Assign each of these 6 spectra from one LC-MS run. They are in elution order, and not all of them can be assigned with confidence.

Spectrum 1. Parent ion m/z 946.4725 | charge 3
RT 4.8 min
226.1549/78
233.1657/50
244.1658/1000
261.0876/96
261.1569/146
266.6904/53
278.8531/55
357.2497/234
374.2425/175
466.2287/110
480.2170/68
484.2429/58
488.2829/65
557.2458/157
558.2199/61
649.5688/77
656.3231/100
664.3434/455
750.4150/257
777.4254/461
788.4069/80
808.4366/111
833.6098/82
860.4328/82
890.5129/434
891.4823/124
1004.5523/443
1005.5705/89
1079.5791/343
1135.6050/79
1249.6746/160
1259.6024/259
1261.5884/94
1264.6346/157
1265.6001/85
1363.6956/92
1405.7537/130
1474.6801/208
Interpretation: GGHIDLAILGGMEVSQN(deam)GDLANWMIPK
Est. probability: 60%
Alternatives: GGHIDLAILGGMEVSQNGDLAN(deam)WMIPK 30%
Taxon: Helicobacter pylori; Observed mass: 2836.396 Da
Assigned peaks, assuming the first:
226.1549/78 <y2-H2O>
233.1657/50 <?>
244.1658/1000 <y2>
261.0876/96 <?>
261.1569/146 <?>
266.6904/53 <?>
278.8531/55 <?>
357.2497/234 <y3>
374.2425/175 <?>
466.2287/110 <?>
480.2170/68 <b5>
484.2429/58 <?>
488.2829/65 <y4>
557.2458/157 <?>
558.2199/61 <?>
649.5688/77 <?>
656.3231/100 <?>
664.3434/455 <b7>
750.4150/257 <?>
777.4254/461 <b8>
788.4069/80 <y6>
808.4366/111 <?>
833.6098/82 <?>
860.4328/82 <?>
890.5129/434 <b9>
891.4823/124 <?>
1004.5523/443 <b11>
1005.5705/89 <?>
1079.5791/343 <?>
1135.6050/79 <b12>
1249.6746/160 <?>
1259.6024/259 <y11>
1261.5884/94 <?>
1264.6346/157 <b13>
1265.6001/85 <?>
1363.6956/92 <b14>
1405.7537/130 <?>
1474.6801/208 <y13>

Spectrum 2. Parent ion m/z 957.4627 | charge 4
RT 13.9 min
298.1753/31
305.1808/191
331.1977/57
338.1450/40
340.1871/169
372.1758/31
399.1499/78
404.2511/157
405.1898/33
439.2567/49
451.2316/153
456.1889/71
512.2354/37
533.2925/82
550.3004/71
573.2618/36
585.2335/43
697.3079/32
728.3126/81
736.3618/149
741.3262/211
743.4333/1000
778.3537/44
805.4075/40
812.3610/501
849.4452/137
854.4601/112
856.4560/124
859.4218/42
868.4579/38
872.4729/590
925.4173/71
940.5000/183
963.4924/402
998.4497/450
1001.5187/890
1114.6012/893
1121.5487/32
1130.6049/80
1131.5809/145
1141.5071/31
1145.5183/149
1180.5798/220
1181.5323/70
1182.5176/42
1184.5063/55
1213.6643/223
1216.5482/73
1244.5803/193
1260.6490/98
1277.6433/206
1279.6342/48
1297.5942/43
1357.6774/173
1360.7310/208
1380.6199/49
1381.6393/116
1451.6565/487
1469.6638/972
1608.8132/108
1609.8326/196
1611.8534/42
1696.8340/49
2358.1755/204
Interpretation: SINYYHFN(deam)GSLTAPPC(cam)TEGVAWFVIEEPLEVSAK
Est. probability: 85%
Alternatives: none found
PTMs: deamidation on N8 and carbamidomethylation on C16; Observed mass: 3825.822 Da
Assigned peaks:
298.1753/31 <?>
305.1808/191 <y3>
331.1977/57 <?>
338.1450/40 <?>
340.1871/169 <EPL internal>
372.1758/31 <IEE internal>
399.1499/78 <?>
404.2511/157 <y4>
405.1898/33 <AWF internal>
439.2567/49 <PLEV internal>
451.2316/153 <?>
456.1889/71 <PPC(cam)T internal>
512.2354/37 <?>
533.2925/82 <y5>
550.3004/71 <?>
573.2618/36 <?>
585.2335/43 <PPC(cam)TE internal>
697.3079/32 <?>
728.3126/81 <?>
736.3618/149 <?>
741.3262/211 <?>
743.4333/1000 <y7>
778.3537/44 <b6>
805.4075/40 <?>
812.3610/501 <?>
849.4452/137 <?>
854.4601/112 <y8-H2O>
856.4560/124 <?>
859.4218/42 <?>
868.4579/38 <?>
872.4729/590 <y8>
925.4173/71 <b7>
940.5000/183 <?>
963.4924/402 <?>
998.4497/450 <?>
1001.5187/890 <y9>
1114.6012/893 <y10>
1121.5487/32 <?>
1130.6049/80 <?>
1131.5809/145 <?>
1141.5071/31 <?>
1145.5183/149 <?>
1180.5798/220 <?>
1181.5323/70 <?>
1182.5176/42 <?>
1184.5063/55 <b10>
1213.6643/223 <y11>
1216.5482/73 <?>
1244.5803/193 <?>
1260.6490/98 <?>
1277.6433/206 <?>
1279.6342/48 <?>
1297.5942/43 <b11>
1357.6774/173 <?>
1360.7310/208 <y12>
1380.6199/49 <b12-H2O>
1381.6393/116 <?>
1451.6565/487 <b13-H2O>
1469.6638/972 <b13>
1608.8132/108 <?>
1609.8326/196 <?>
1611.8534/42 <?>
1696.8340/49 <?>
2358.1755/204 <y21>

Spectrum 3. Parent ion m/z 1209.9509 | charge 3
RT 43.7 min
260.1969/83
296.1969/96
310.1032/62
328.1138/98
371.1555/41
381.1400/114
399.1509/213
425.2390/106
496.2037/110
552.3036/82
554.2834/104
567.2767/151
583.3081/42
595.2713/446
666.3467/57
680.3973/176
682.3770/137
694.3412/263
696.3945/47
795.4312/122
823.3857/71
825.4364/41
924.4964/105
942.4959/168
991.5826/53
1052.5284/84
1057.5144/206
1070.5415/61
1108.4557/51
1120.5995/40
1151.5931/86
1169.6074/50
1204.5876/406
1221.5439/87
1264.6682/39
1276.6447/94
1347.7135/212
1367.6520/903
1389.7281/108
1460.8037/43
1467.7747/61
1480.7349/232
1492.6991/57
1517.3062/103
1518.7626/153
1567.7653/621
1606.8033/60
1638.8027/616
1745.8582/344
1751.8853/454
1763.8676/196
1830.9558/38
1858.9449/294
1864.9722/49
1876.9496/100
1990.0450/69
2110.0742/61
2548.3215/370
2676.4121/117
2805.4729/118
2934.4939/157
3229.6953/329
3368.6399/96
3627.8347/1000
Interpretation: Q(deam)EPAPVVEEKPAIESGTIIASIYFDFDKYEIK
Est. probability: 95%
Alternatives: none found
PTMs: deamidation on Q1; Observed mass: 3626.831 Da
Assigned peaks:
260.1969/83 <y2>
296.1969/96 <PVV internal>
310.1032/62 <?>
328.1138/98 <?>
371.1555/41 <?>
381.1400/114 <?>
399.1509/213 <?>
425.2390/106 <PVVE internal>
496.2037/110 <?>
552.3036/82 <y4>
554.2834/104 <PVVEE internal>
567.2767/151 <?>
583.3081/42 <?>
595.2713/446 <?>
666.3467/57 <?>
680.3973/176 <y5>
682.3770/137 <PVVEEK internal>
694.3412/263 <?>
696.3945/47 <?>
795.4312/122 <y6>
823.3857/71 <?>
825.4364/41 <?>
924.4964/105 <?>
942.4959/168 <y7>
991.5826/53 <?>
1052.5284/84 <?>
1057.5144/206 <y8>
1070.5415/61 <?>
1108.4557/51 <?>
1120.5995/40 <?>
1151.5931/86 <?>
1169.6074/50 <?>
1204.5876/406 <y9>
1221.5439/87 <?>
1264.6682/39 <?>
1276.6447/94 <b12>
1347.7135/212 <?>
1367.6520/903 <y10>
1389.7281/108 <b13>
1460.8037/43 <?>
1467.7747/61 <?>
1480.7349/232 <y11>
1492.6991/57 <?>
1517.3062/103 <?>
1518.7626/153 <b14>
1567.7653/621 <y12>
1606.8033/60 <?>
1638.8027/616 <y13>
1745.8582/344 <b17-H2O>
1751.8853/454 <y14>
1763.8676/196 <b17>
1830.9558/38 <?>
1858.9449/294 <b18-H2O>
1864.9722/49 <y15>
1876.9496/100 <b18>
1990.0450/69 <b19>
2110.0742/61 <y18>
2548.3215/370 <?>
2676.4121/117 <?>
2805.4729/118 <?>
2934.4939/157 <?>
3229.6953/329 <?>
3368.6399/96 <b30>
3627.8347/1000 <prec>

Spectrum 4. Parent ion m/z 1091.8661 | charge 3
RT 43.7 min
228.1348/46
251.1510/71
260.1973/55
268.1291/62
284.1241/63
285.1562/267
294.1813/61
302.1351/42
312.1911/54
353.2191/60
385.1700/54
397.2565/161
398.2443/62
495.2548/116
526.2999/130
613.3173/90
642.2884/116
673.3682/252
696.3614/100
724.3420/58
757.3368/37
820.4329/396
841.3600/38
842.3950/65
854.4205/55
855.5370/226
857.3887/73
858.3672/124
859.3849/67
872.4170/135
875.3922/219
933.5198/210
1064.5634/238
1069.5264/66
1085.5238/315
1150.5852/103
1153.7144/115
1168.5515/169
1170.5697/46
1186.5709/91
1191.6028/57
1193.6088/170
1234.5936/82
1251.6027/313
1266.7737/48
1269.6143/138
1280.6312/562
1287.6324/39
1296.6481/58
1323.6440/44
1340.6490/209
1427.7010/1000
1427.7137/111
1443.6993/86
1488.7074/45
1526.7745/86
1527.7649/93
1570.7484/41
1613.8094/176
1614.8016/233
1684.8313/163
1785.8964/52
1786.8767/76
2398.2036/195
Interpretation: QGVLNM(ox)DTPLTTAETASVFSEMLFFEHLK at M+1
Est. probability: 99%
Alternatives: none found
PTMs: oxidation on M6; Observed mass: 3272.576 Da (M+1 peak)
Assigned peaks:
228.1348/46 <LN internal>
251.1510/71 <HL internal>
260.1973/55 <y2>
268.1291/62 <b3-NH3>
284.1241/63 <TAE-H2O internal>
285.1562/267 <b3>
294.1813/61 <TPL-H2O internal>
302.1351/42 <TAE internal>
312.1911/54 <TPL internal>
353.2191/60 <?>
385.1700/54 <?>
397.2565/161 <y3>
398.2443/62 <b4>
495.2548/116 <b5-NH3>
526.2999/130 <y4>
613.3173/90 <PLTTAE internal>
642.2884/116 <b6-NH3>
673.3682/252 <y5>
696.3614/100 <?>
724.3420/58 <?>
757.3368/37 <?>
820.4329/396 <y6>
841.3600/38 <?>
842.3950/65 <?>
854.4205/55 <?>
855.5370/226 <?>
857.3887/73 <b8-H2O>
858.3672/124 <b8-NH3>
859.3849/67 <?>
872.4170/135 <?>
875.3922/219 <b8>
933.5198/210 <y7>
1064.5634/238 <y8>
1069.5264/66 <?>
1085.5238/315 <b10>
1150.5852/103 <?>
1153.7144/115 <?>
1168.5515/169 <b11-H2O>
1170.5697/46 <?>
1186.5709/91 <b11>
1191.6028/57 <?>
1193.6088/170 <y9>
1234.5936/82 <?>
1251.6027/313 <?>
1266.7737/48 <?>
1269.6143/138 <b12-H2O>
1280.6312/562 <y10>
1287.6324/39 <b12>
1296.6481/58 <?>
1323.6440/44 <?>
1340.6490/209 <b13-H2O>
1427.7010/1000 <y11>
1427.7137/111 <?>
1443.6993/86 <?>
1488.7074/45 <?>
1526.7745/86 <y12>
1527.7649/93 <y12 isotope>
1570.7484/41 <b15-H2O>
1613.8094/176 <y13>
1614.8016/233 <y13 isotope>
1684.8313/163 <y14>
1785.8964/52 <y15>
1786.8767/76 <?>
2398.2036/195 <y21>

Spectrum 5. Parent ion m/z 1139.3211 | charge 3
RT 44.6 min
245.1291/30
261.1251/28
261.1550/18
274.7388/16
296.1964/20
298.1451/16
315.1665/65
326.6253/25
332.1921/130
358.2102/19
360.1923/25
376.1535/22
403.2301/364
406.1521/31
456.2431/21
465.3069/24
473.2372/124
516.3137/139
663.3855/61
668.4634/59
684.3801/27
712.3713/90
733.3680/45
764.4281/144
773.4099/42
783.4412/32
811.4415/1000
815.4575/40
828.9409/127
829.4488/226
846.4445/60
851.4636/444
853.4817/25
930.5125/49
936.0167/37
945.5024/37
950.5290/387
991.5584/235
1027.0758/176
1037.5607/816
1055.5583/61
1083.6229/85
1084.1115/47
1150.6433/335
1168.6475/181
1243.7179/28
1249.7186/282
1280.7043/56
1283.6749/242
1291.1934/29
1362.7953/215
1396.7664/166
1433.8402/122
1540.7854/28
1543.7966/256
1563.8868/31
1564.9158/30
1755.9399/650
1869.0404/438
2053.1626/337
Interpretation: RGDGLNVVPFIDIM(ox)LVLLAIVLSVSTFIAQGK at M+1
Est. probability: 99%
Alternatives: none found
PTMs: oxidation on M14; Observed mass: 3414.941 Da (M+1 peak)
Assigned peaks:
245.1291/30 <PF internal>
261.1251/28 <IM(ox) internal>
261.1550/18 <?>
274.7388/16 <?>
296.1964/20 <VVP internal>
298.1451/16 <?>
315.1665/65 <y3-NH3>
326.6253/25 <?>
332.1921/130 <y3>
358.2102/19 <PFI internal>
360.1923/25 <M(ox)LV internal>
376.1535/22 <DIM(ox) internal>
403.2301/364 <y4>
406.1521/31 <?>
456.2431/21 <?>
465.3069/24 <?>
473.2372/124 <PFID internal>
516.3137/139 <y5>
663.3855/61 <y6>
668.4634/59 <?>
684.3801/27 <a7>
712.3713/90 <b7>
733.3680/45 <?>
764.4281/144 <y7>
773.4099/42 <?>
783.4412/32 <a8>
811.4415/1000 <b8>
815.4575/40 <?>
828.9409/127 <b15 2+>
829.4488/226 <b15 2+ isotope>
846.4445/60 <?>
851.4636/444 <y8>
853.4817/25 <?>
930.5125/49 <?>
936.0167/37 <?>
945.5024/37 <?>
950.5290/387 <y9>
991.5584/235 <b18 2+>
1027.0758/176 <b19 2+>
1037.5607/816 <y10>
1055.5583/61 <b10>
1083.6229/85 <b20 2+>
1084.1115/47 <?>
1150.6433/335 <y11>
1168.6475/181 <b11>
1243.7179/28 <?>
1249.7186/282 <y12>
1280.7043/56 <?>
1283.6749/242 <b12>
1291.1934/29 <?>
1362.7953/215 <y13>
1396.7664/166 <b13>
1433.8402/122 <y14>
1540.7854/28 <?>
1543.7966/256 <b14>
1563.8868/31 <?>
1564.9158/30 <?>
1755.9399/650 <b16>
1869.0404/438 <b17>
2053.1626/337 <b19>

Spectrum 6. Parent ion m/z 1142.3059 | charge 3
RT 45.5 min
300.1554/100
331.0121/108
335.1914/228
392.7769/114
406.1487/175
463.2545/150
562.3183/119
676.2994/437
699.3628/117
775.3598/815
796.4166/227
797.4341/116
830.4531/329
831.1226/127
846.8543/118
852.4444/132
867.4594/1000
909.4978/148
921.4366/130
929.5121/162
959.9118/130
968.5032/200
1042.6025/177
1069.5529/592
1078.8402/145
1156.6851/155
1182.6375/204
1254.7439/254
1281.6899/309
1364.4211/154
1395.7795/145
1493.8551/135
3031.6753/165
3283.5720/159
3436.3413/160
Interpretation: VESM(ox)NVVPFIDIMLVLLVIVLTTASFVQTSK at M+2
Est. probability: 90%
Alternatives: none found
PTMs: oxidation on M4; Taxon: Helicobacter pylori; Observed mass: 3423.896 Da (M+2 peak)
Assigned peaks:
300.1554/100 <?>
331.0121/108 <?>
335.1914/228 <y3>
392.7769/114 <?>
406.1487/175 <?>
463.2545/150 <y4>
562.3183/119 <y5>
676.2994/437 <b6>
699.3628/117 <?>
775.3598/815 <b7>
796.4166/227 <y7>
797.4341/116 <?>
830.4531/329 <?>
831.1226/127 <?>
846.8543/118 <?>
852.4444/132 <?>
867.4594/1000 <y8>
909.4978/148 <?>
921.4366/130 <?>
929.5121/162 <?>
959.9118/130 <?>
968.5032/200 <y9>
1042.6025/177 <?>
1069.5529/592 <y10>
1078.8402/145 <?>
1156.6851/155 <?>
1182.6375/204 <y11>
1254.7439/254 <?>
1281.6899/309 <y12>
1364.4211/154 <?>
1395.7795/145 <?>
1493.8551/135 <y14>
3031.6753/165 <?>
3283.5720/159 <?>
3436.3413/160 <?>

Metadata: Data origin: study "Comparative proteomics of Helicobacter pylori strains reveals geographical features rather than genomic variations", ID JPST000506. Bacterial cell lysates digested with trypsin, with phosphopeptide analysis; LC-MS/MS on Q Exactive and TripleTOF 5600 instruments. Experimental condition: organism: Helicobacter pylori. Digestion was done with trypsin.